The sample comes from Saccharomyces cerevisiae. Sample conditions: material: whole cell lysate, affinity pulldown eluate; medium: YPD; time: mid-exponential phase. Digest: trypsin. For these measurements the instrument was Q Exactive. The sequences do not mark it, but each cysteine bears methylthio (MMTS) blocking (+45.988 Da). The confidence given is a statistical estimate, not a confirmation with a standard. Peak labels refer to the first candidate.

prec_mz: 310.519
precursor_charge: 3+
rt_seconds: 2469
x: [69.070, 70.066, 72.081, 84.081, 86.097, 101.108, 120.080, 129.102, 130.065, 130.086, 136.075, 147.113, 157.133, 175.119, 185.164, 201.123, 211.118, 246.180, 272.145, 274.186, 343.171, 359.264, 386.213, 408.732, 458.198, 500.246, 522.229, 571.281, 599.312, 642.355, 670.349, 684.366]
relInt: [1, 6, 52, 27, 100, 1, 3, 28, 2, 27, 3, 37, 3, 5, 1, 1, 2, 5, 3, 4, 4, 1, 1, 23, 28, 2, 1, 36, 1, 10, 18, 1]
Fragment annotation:
86.097: L/I immonium
72.081: V immonium
147.113: y1+
571.281: b5+
129.102: y1-H2O+
458.198: ARDD internal
84.081: K-NH3 immonium
130.086: y1-NH3+
408.732: y7++
246.180: y2+
343.171: ARD internal
157.133: a2+
500.246: RDDL internal
359.264: y3+
101.108: K immonium
684.366: b6+
First choice: LARDDLVK 99%
Formula: C40H72N12O13; Explained intensity: 86%; Bond coverage: 4 of 7; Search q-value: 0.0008; Observed mass: 928.535 Da; Order taken from the database: A2-D5